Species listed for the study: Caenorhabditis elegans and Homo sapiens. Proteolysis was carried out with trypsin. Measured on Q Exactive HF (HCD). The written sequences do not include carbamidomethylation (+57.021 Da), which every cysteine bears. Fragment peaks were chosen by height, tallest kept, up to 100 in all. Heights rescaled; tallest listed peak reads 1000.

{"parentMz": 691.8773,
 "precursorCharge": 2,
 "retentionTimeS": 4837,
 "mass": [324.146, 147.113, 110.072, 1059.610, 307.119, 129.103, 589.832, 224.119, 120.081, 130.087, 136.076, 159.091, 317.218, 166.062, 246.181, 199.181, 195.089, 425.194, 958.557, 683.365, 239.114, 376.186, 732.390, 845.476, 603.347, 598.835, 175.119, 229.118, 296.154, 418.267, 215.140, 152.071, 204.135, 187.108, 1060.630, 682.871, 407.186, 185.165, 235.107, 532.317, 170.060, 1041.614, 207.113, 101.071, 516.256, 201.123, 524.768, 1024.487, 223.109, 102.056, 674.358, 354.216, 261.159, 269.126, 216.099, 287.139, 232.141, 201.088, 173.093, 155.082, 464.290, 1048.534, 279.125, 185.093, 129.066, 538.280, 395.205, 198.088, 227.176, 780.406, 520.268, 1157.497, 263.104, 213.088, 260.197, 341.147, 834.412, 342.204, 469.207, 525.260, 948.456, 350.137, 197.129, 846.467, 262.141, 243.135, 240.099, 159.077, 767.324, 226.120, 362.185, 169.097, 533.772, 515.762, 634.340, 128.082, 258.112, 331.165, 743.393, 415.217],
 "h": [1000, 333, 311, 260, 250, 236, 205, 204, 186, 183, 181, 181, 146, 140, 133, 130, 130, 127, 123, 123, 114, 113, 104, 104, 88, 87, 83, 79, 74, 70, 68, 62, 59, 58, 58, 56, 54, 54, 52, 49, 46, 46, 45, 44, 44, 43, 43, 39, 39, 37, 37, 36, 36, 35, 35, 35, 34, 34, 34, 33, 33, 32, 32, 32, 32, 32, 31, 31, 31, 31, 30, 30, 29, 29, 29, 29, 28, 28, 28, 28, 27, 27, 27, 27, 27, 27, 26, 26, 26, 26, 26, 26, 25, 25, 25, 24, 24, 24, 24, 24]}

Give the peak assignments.
147.113: y1 +K; 246.181: y2 +V; 317.218: y3 +A; 418.267: y4 +T; 603.347: y6 +AN; 732.390: y7 +E; 845.476: y8 +I; 958.557: y9 +L; 1059.610: y10 +T; 598.835: y11^2 +H; 324.146: b2 +WH; 425.194: b3 +T; 538.280: b4 +L; 780.406: b6 +IE; 533.772: b9^2 +ANT; 129.103: y1-H2O; 130.087: y1-NH3; 589.832: y11-H2O^2; 407.186: b3-H2O; 520.268: b4-H2O; 948.456: b8-NH3; 1048.534: b9-H2O; 524.768: b9-H2O^2; 525.260: b9-NH3^2; 296.154: a2; 682.871: p-H2O^2; 683.365: p-NH3^2; 155.082: internal TA-H2O; 173.093: internal TA; 197.129: internal TL-H2O; 198.088: internal NT-H2O; 199.181: internal LI-CO; 201.088: internal EA; 215.140: internal TL; 216.099: internal NT; 227.176: internal LI; 239.114: internal HT; 243.135: internal IE; 102.056: immonium E; 110.072: immonium H; 159.091: immonium W

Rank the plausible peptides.
- WHTLIEANTAVK, 99%

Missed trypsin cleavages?
Missed sites: 0.